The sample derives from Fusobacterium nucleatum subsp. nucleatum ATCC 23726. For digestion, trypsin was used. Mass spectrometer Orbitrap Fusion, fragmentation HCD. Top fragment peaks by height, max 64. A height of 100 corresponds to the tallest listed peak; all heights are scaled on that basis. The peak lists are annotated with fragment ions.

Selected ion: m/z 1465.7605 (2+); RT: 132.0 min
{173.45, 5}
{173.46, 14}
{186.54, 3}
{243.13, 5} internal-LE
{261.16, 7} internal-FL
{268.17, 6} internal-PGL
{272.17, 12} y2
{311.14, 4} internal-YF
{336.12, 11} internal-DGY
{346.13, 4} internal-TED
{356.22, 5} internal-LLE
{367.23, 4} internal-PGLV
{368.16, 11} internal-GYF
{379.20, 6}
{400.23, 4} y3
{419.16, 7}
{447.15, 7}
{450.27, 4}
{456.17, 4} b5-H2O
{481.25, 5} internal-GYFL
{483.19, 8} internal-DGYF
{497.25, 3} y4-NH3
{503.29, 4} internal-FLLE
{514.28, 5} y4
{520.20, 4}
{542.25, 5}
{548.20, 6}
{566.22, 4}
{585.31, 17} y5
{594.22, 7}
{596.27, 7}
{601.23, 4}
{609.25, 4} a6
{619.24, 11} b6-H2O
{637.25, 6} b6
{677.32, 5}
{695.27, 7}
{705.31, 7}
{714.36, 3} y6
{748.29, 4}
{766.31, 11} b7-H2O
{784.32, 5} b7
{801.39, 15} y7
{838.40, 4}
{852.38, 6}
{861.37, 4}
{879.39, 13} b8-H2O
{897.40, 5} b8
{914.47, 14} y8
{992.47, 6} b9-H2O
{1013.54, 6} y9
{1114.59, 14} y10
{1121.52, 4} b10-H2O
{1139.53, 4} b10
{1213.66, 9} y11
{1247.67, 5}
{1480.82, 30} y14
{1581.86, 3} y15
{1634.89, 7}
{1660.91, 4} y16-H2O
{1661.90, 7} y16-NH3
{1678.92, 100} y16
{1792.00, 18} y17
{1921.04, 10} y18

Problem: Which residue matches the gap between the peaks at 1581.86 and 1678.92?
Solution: Gap of 97.06 observed, consistent with residue mass 97.05 for proline (P).

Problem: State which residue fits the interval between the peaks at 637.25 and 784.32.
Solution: The observed gap, 147.07, agrees with the residue mass of phenylalanine (F), 147.07.

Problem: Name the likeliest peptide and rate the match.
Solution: ATEDGYFLLELPTPGLVTVLSEANQPR (99%)

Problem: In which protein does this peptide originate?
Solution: Electron transfer flavoprotein domain protein (etfB, D5RDU8), residues 161 to 187.

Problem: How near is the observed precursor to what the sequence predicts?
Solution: The calculated m/z equals 1465.7609; accordingly, the error equals -0.3 ppm.